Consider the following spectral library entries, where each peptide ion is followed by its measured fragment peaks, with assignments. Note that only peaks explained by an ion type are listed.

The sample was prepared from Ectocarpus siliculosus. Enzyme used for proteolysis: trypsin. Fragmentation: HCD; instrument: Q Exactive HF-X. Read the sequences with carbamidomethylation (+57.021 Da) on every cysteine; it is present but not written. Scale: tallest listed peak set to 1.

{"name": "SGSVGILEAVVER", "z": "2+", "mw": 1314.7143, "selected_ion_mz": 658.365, "moz": [102.055, 145.061, 175.119, 214.082, 232.093, 300.155, 313.151, 370.170, 388.183, 399.226, 403.234, 502.298, 573.336, 702.379, 815.463, 928.547, 985.567], "int": [0.27, 0.14, 0.67, 0.39, 0.41, 0.10, 0.18, 0.24, 0.16, 0.11, 0.12, 0.13, 0.29, 0.51, 1.00, 0.22, 0.89], "annotation": ["Imm-E", "b2", "y1", "b3-H2O", "b3", "int. EAV", "b4-H2O", "b5-H2O", "b5", "y7-H2O++", "y3", "y4", "y5", "y6", "y7", "y8", "y9"]}
Conf.: near certain, 99%

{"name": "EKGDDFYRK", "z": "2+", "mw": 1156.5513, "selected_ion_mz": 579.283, "moz": [84.046, 84.081, 101.108, 102.056, 129.103, 130.087, 147.113, 240.134, 258.145, 297.159, 303.214, 315.168, 412.183, 450.712, 466.282, 497.231, 506.234, 514.763, 570.278, 613.345, 728.372, 843.400, 900.422, 1011.502], "int": [0.03, 0.20, 0.03, 0.09, 1.00, 0.12, 0.28, 0.50, 0.19, 0.03, 0.05, 0.02, 0.09, 0.09, 0.06, 0.03, 0.13, 0.22, 0.89, 0.18, 0.16, 0.07, 0.57, 0.11], "annotation": ["Imm-E-H2O", "Imm-K-NH3", "Imm-K", "a1", "y1-H2O", "y1-NH3", "y1", "b2-H2O", "b2", "b3-H2O", "y2", "b3", "b4-H2O", "y7++", "y3", "b8-H2O++", "b8++", "y8++", "precursor-H2O++", "y4", "y5", "y6", "y7", "y8-NH3"]}
Conf.: near certain, 99%

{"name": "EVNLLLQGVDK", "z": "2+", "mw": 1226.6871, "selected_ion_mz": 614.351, "moz": [86.097, 87.056, 88.040, 101.072, 102.056, 129.103, 130.087, 147.113, 200.140, 201.124, 211.108, 228.136, 229.118, 242.150, 262.140, 325.151, 341.219, 343.162, 418.230, 438.236, 529.262, 546.288, 659.373, 772.457, 885.544, 999.585], "int": [1.00, 0.10, 0.13, 0.14, 0.32, 0.34, 0.13, 0.27, 0.19, 0.96, 0.25, 0.13, 0.29, 0.10, 0.16, 0.69, 0.10, 0.29, 0.29, 0.19, 0.15, 0.21, 0.56, 0.45, 0.12, 0.25], "annotation": ["Imm-L/I", "Imm-N", "Imm-D", "Imm-Q", "a1", "y1-H2O", "y1-NH3", "y1", "int. NL-CO", "a2", "b2-H2O", "int. NL", "b2", "int. LQ", "y2", "b3-H2O", "int. NLL", "b3", "y4", "b4-H2O", "y5-NH3", "y5", "y6", "y7", "y8", "y9"]}
Conf.: near certain, 99%

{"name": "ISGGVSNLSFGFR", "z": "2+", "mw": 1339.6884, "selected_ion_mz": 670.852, "moz": [120.081, 173.129, 175.119, 183.113, 201.124, 202.083, 240.135, 283.142, 301.151, 315.167, 379.209, 526.276, 613.310, 726.396, 840.438, 927.470, 1026.545, 1083.565, 1140.578, 1227.612], "int": [1.00, 0.40, 0.28, 0.12, 0.44, 0.21, 0.13, 0.09, 0.32, 0.22, 0.14, 0.17, 0.45, 0.19, 0.23, 0.79, 0.09, 0.10, 0.38, 0.36], "annotation": ["Imm-F", "a2", "y1", "b2-H2O", "b2", "int. SGG", "b3-H2O", "int. VSN-H2O", "int. VSN", "b4", "y3", "y4", "y5", "y6", "y7", "y8", "y9", "y10", "y11", "y12"]}
Conf.: near certain, 99%